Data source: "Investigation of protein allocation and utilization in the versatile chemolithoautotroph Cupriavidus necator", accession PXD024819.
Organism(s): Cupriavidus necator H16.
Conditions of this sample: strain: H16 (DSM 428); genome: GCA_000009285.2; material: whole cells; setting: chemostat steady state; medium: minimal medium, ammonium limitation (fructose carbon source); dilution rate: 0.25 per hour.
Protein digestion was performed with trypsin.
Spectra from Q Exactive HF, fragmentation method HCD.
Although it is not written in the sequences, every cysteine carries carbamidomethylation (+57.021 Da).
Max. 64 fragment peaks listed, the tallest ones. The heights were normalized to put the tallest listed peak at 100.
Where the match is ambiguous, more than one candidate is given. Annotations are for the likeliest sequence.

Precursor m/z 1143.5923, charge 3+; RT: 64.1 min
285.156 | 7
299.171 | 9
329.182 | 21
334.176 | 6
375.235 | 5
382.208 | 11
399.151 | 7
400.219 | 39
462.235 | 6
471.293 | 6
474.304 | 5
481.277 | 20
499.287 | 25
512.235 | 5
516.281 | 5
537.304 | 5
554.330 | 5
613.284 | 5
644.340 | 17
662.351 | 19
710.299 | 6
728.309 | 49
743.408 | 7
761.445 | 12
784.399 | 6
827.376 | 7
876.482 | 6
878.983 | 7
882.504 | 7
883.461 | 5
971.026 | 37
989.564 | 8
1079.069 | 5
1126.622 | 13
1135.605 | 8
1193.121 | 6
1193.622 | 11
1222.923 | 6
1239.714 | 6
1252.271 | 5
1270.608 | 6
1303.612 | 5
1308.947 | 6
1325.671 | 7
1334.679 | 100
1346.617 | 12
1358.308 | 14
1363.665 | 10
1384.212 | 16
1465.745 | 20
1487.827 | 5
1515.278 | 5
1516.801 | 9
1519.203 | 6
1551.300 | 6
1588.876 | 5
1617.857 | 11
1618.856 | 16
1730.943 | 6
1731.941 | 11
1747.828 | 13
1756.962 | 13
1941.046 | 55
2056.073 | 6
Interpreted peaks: y(3) +LSR (375.235), y(4) +V (474.304), y(7) +STV (761.445), y(8) +D (876.482), y(9) +L (989.564), y(10) +H (1126.622), y(11) +L (1239.714), y(13) +TF (1487.827), y(14) +T (1588.876), y(16) +PA (1756.962), y(16)(2+) (878.983), y(18) +PS (1941.046), y(18)(2+) (971.026), y(19) +D (2056.073), y(20)(2+) +T (1079.069), y(21)(2+) +L (1135.605), y(22)(2+) +D (1193.121), y(26)(2+) (1384.212), y(27)(2+) +Y (1465.745), y(28)(2+) +V (1515.278), b(3) +SIQ (329.182), b(4) +A (400.219), b(5) +V (499.287), b(6) +Y (662.351), b(4)-H2O (382.208), b(5)-H2O (481.277), b(6)-H2O (644.340), b(7)-H2O (743.408), a(5) (471.293), int. QAV (299.171), int. AVY (334.176), int. PADD (399.151), int. QAVY (462.235), int. PADDL (512.235), int. PADDLT (613.284), y(22)(2+) M+1 (1193.622)
Suggested sequence: SIQAVYVPADDLTDPSPATTFLHLDSTVVLSR (secure, 99%)
Mods: none
Theoretical neutral mass: 3427.7511 Da
Error: +1.2 ppm
Intensity explained: 57%
Cleavages seen: 19 of 31
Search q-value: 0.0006
Protein match: ATP synthase subunit beta (atpD, Q0K5M7)
Location: 299-330
Species: Cupriavidus necator